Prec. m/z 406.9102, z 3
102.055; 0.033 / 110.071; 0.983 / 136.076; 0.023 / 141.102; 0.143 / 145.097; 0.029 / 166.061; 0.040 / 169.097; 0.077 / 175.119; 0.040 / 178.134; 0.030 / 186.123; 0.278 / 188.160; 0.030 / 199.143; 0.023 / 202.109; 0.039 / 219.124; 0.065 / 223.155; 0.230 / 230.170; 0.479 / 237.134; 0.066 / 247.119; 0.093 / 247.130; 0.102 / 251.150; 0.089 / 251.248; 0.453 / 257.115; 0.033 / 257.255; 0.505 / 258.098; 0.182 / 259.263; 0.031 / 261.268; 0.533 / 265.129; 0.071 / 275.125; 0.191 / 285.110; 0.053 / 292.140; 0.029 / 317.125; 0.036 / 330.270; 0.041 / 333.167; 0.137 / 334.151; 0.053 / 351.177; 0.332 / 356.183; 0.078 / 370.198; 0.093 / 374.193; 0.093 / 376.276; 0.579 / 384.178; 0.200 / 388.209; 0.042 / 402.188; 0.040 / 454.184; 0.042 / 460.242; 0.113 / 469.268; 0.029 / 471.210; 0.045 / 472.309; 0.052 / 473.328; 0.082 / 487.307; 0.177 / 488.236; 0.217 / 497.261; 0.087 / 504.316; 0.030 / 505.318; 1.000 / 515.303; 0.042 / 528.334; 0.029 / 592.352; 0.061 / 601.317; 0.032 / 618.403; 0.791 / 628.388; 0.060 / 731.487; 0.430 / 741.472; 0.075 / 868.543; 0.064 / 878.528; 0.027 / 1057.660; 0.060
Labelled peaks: 505.318 is y2, 110.071 is immonium H, 618.403 is y3, 376.276 is y1, 230.170 is tag ion, 731.487 is y4, 351.177 is b3, 186.123 is a2, 223.155 is int(HI-CO), 488.236 is b4, 275.125 is int(HH), 487.307 is y2-H2O, 333.167 is b3-H2O, 460.242 is a4, 247.130 is int(HH-CO), 374.193 is int(VHH), 251.150 is int(HI), 237.134 is int(VH), 868.543 is y5, 334.151 is b3-NH3, 471.210 is b4-NH3, 388.209 is int(HHI), 102.055 is immonium E, 601.317 is b5
Matches:
1. NVHHIIEK[TMT6plex], 99%
Mods: a TMT 6/10/11-plex tag on K8
Molecular formula: C52[13C]4H92N15[15N]O14
Explained intensity: 64%
Bonds covered: 5 of 7
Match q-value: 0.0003
Protein: C1q domain-containing protein (MGAL_10B068460, A0A8B6BRR3)
Observed mass: 1217.709 Da
Residues the ladder does not order: N1-H3

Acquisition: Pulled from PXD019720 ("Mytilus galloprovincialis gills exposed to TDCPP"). Sample from Mytilus galloprovincialis. Sample conditions: run type: fraction series; material: gills; mixed conditions: control, solvent control (acetone) and TDCPP 10 µg/L at 7 and 28 days; extract: high pH reversed-phase peptide fraction; fraction: fraction 3. Protease for the digest: trypsin. Spectrometer: LTQ Orbitrap Elite.